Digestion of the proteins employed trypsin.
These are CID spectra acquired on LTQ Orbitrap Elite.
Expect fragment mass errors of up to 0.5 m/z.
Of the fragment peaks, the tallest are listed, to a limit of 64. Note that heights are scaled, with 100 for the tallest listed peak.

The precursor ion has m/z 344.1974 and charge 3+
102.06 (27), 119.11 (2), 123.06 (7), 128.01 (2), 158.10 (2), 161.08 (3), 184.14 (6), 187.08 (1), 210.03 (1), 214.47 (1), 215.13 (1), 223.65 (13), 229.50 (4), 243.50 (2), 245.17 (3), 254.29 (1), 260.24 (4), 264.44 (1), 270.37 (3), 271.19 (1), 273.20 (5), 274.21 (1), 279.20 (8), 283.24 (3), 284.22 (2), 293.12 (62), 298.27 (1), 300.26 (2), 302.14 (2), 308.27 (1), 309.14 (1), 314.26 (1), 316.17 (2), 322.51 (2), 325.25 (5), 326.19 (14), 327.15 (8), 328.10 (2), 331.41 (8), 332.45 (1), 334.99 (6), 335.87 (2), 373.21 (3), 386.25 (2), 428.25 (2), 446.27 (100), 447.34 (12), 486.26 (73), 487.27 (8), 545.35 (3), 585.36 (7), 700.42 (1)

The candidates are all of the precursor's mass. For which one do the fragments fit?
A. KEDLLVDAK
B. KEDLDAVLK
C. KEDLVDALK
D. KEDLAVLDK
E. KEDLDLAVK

Which one? C, KEDLVDALK. Totals of matched b and y ions: 7 for A, 8 for B, 14 for C, 7 for D and 6 for E.

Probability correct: 99%
Matched peaks:
446.27: y4
486.26: b4
293.12: b5 2+
223.65: y4 2+
447.34: y4 isotope
331.41: y3
487.27: b4 isotope
585.36: b5
273.20: y5 2+
260.24: y2
545.35: y5
373.21: b3
700.42: b6